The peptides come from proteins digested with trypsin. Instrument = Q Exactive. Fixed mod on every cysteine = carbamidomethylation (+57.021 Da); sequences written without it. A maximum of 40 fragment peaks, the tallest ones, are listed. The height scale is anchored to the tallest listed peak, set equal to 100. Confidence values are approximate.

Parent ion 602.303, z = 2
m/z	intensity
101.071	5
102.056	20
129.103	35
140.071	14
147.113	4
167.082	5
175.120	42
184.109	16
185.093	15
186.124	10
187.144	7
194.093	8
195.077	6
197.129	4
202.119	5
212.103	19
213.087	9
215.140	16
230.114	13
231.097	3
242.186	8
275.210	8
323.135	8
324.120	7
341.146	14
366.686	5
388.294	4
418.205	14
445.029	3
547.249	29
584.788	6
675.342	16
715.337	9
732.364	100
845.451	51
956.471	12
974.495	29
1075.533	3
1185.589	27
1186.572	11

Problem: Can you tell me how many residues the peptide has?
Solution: The peptide has 10 residues.

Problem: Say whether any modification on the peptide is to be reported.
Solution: No, none.

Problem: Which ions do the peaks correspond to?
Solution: 175.120 -> y1, 418.205 -> y3, 547.249 -> y4, 675.342 -> y5, 732.364 -> y6, 366.686 -> y6++, 845.451 -> y7, 974.495 -> y8, 1075.533 -> y9, 230.114 -> b2, 715.337 -> y6-NH3, 212.103 -> b2-H2O, 213.087 -> b2-NH3, 341.146 -> b3-H2O, 101.071 -> a1, 202.119 -> a2, 186.124 -> int(GK), 231.097 -> int(TE), 102.056 -> immonium E

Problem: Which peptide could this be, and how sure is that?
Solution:
1) QTEIGKEQDR 99%

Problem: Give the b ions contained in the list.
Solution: b2.

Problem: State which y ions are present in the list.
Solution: y1, y3, y4, y5, y6, y7, y8 and y9.

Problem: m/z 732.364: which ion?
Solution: You are looking at y6 at m/z 732.364, which corresponds to the last 6 residues (GKEQDR), charge 1+.